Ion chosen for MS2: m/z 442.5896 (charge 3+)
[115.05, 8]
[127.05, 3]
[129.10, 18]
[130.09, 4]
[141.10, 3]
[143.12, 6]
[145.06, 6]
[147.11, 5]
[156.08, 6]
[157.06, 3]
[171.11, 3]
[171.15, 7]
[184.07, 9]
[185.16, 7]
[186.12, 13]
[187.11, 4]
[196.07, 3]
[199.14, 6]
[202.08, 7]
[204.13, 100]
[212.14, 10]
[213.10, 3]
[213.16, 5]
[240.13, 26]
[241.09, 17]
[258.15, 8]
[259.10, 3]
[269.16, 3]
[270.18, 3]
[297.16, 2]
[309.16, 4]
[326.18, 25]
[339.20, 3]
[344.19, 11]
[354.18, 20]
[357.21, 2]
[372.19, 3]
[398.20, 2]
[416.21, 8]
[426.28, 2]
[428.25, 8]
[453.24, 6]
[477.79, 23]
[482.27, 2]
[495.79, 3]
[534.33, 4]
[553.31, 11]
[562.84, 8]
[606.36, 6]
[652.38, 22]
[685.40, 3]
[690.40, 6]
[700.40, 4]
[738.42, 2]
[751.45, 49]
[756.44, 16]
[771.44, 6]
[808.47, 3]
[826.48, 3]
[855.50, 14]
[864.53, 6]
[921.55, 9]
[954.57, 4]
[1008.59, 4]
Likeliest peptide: GGSGIVVARLPDGK
P(correct): 99%
Competing matches: n/a
PTMs: none
Chemical formula: C57H100N18O18
Calculated monoisotopic mass: 1324.7463 Da
Share of listed intensity explained: 69%
Backbone bonds with an ion: 10 of 13
Protein match: SH3 domain-containing YSC84-like protein 1 (SH3YL1, Q96HL8)
Protein positions: 63-76
Taxon: Homo sapiens
Peaks accounted for:
[115.05, 8] "b2+"
[127.05, 3] "int GS-H2O"
[129.10, 18] "y1-H2O+"
[130.09, 4] "y1-NH3+"
[141.10, 3] "n/a"
[143.12, 6] "int GI-CO"
[145.06, 6] "int GS"
[147.11, 5] "y1+"
[156.08, 6] "n/a"
[157.06, 3] "n/a"
[171.11, 3] "int GI"
[171.15, 7] "int VV-CO"
[184.07, 9] "b3-H2O+"
[185.16, 7] "int IV-CO"
[186.12, 13] "y2-H2O+"
[187.11, 4] "y2-NH3+"
[196.07, 3] "n/a"
[199.14, 6] "int VV"
[202.08, 7] "b3+"
[204.13, 100] "y2+"
[212.14, 10] "n/a"
[213.10, 3] "n/a"
[213.16, 5] "int IV"
[240.13, 26] "int SGI-H2O"
[241.09, 17] "b4-H2O+"
[258.15, 8] "int SGI"
[259.10, 3] "b4+"
[269.16, 3] "n/a"
[270.18, 3] "int GIV"
[297.16, 2] "n/a"
[309.16, 4] "n/a"
[326.18, 25] "n/a"
[339.20, 3] "n/a"
[344.19, 11] "a5+"
[354.18, 20] "b5-H2O+"
[357.21, 2] "int SGIV"
[372.19, 3] "b5+"
[398.20, 2] "y4-H2O+"
[416.21, 8] "y4+"
[426.28, 2] "int VVAR"
[428.25, 8] "y8++"
[453.24, 6] "b6-H2O+"
[477.79, 23] "y9++"
[482.27, 2] "int RLPD"
[495.79, 3] "b11-NH3++"
[534.33, 4] "y10++"
[553.31, 11] "n/a"
[562.84, 8] "y11++"
[606.36, 6] "y12++"
[652.38, 22] "n/a"
[685.40, 3] "y6+"
[690.40, 6] "n/a"
[700.40, 4] "n/a"
[738.42, 2] "y7-H2O+"
[751.45, 49] "n/a"
[756.44, 16] "y7+"
[771.44, 6] "n/a"
[808.47, 3] "n/a"
[826.48, 3] "n/a"
[855.50, 14] "y8+"
[864.53, 6] "n/a"
[921.55, 9] "n/a"
[954.57, 4] "y9+"
[1008.59, 4] "n/a"

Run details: Derived from Homo sapiens. Peptides were produced with trypsin as the protease. How were the ions fragmented? By HCD.